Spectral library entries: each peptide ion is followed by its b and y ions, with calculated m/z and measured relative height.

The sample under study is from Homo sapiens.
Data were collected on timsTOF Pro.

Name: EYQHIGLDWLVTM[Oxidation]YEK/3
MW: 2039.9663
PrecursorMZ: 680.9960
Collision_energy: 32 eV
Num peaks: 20
276.155 59 y2
421.172 56 b3
439.219 62 y3
450.231 100 y7++
478.727 69 b8++
543.270 46 y8++
558.231 34 b4
571.767 64 b9++
586.254 41 y4
671.315 41 b5
687.302 56 y5
728.336 41 b6
786.370 79 y6
841.420 40 b7
874.937 60 y14++
899.454 31 y7
956.447 58 b8
956.469 36 y15++
1142.526 52 b9
1200.561 18 y9

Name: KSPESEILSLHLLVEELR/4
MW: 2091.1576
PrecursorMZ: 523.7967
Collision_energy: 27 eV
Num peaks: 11
417.246 75 y3
442.230 100 b4
546.288 80 y4
604.854 37 y10++
658.304 50 b6
661.396 56 y11++
717.938 62 y12++
758.441 62 y6
871.525 48 y7
1008.584 61 y8
1121.668 19 y9

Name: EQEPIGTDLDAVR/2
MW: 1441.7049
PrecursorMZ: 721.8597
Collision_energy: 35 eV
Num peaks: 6
387.151 100 b3
654.309 79 b6
688.362 76 y6
846.432 79 y8
959.516 26 y9
1056.568 88 y10

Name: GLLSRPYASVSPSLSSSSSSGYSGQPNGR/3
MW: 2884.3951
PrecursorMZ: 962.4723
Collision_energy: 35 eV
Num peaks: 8
443.236 100 y4
571.295 67 y5
628.316 56 y6
715.348 100 y7
878.411 53 y8
1044.584 92 b10
1131.616 58 b11
1222.090 25 b25++

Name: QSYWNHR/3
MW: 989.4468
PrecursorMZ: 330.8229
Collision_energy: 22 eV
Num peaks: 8
213.614 55 y3++
312.178 25 y2
388.185 51 y5++
426.221 100 y3
431.701 48 y6++
565.241 23 b4
612.300 36 y4
775.363 25 y5

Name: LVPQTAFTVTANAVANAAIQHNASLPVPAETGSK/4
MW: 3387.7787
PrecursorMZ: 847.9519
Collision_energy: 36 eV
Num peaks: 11
291.166 57 y3
610.356 43 b6
689.346 64 y7
860.455 100 y17++
885.468 59 y9
952.995 48 y19++
988.513 92 y20++
1073.566 36 y22++
1085.584 40 y11
1130.588 35 y23++
1166.106 74 y24++

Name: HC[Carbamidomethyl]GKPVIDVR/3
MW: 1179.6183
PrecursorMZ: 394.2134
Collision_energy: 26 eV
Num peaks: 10
274.187 45 y2
298.097 81 b2
355.118 51 b3
389.214 58 y3
483.213 80 b4
502.298 100 y4
580.266 45 b5
601.367 73 y5
679.334 6 b6
698.420 43 y6